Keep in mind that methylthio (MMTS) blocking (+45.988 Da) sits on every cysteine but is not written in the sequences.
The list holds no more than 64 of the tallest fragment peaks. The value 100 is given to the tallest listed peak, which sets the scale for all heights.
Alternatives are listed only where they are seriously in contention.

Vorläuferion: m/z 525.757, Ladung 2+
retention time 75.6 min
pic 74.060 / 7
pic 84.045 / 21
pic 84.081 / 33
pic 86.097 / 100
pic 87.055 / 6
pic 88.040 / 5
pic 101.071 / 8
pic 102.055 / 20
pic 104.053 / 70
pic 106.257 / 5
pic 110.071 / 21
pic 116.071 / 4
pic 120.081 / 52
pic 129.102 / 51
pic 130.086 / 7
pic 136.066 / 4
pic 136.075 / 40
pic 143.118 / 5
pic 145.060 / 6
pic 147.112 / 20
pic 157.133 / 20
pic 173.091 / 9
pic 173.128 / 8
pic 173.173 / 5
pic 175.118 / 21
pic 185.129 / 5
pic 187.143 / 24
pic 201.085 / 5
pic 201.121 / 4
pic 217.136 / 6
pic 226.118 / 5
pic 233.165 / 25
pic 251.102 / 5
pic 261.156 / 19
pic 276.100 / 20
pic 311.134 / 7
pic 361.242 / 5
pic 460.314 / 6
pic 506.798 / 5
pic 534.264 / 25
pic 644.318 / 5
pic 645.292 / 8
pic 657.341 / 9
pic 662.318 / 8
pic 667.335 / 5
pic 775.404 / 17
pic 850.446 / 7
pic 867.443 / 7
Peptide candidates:
* SGMLQSWNK [99%]
Modified residues: none; Molecular formula: C45H71N13O14S; Source protein: Beta-glucan synthesis-associated protein KRE6 (KRE6, P32486); Location: 393-401; Protein's organism: Saccharomyces cerevisiae
Identified fragments:
pic 74.060 / 7 "n/a"
pic 84.045 / 21 "imm(Q-NH3)"
pic 84.081 / 33 "imm(K-NH3)"
pic 86.097 / 100 "imm(L/I)"
pic 87.055 / 6 "imm(N)"
pic 88.040 / 5 "n/a"
pic 101.071 / 8 "imm(Q)"
pic 102.055 / 20 "n/a"
pic 104.053 / 70 "imm(M)"
pic 106.257 / 5 "n/a"
pic 110.071 / 21 "n/a"
pic 116.071 / 4 "n/a"
pic 120.081 / 52 "n/a"
pic 129.102 / 51 "y1-H2O"
pic 130.086 / 7 "y1-NH3"
pic 136.066 / 4 "n/a"
pic 136.075 / 40 "n/a"
pic 143.118 / 5 "n/a"
pic 145.060 / 6 "b2"
pic 147.112 / 20 "y1"
pic 157.133 / 20 "n/a"
pic 173.091 / 9 "n/a"
pic 173.128 / 8 "n/a"
pic 173.173 / 5 "n/a"
pic 175.118 / 21 "n/a"
pic 185.129 / 5 "n/a"
pic 187.143 / 24 "n/a"
pic 201.085 / 5 "n/a"
pic 201.121 / 4 "n/a"
pic 217.136 / 6 "n/a"
pic 226.118 / 5 "n/a"
pic 233.165 / 25 "n/a"
pic 251.102 / 5 "n/a"
pic 261.156 / 19 "y2"
pic 276.100 / 20 "b3"
pic 311.134 / 7 "n/a"
pic 361.242 / 5 "n/a"
pic 460.314 / 6 "n/a"
pic 506.798 / 5 "n/a"
pic 534.264 / 25 "y4"
pic 644.318 / 5 "y5-H2O"
pic 645.292 / 8 "y5-NH3"
pic 657.341 / 9 "n/a"
pic 662.318 / 8 "y5"
pic 667.335 / 5 "n/a"
pic 775.404 / 17 "y6"
pic 850.446 / 7 "n/a"
pic 867.443 / 7 "n/a"

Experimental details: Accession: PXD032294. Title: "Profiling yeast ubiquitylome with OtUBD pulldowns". The sample originates from Saccharomyces cerevisiae. Sample details: material: whole cell lysate, affinity pulldown eluate; medium: YPD; time: mid-exponential phase. Proteolysis: trypsin. Instrument: Q Exactive.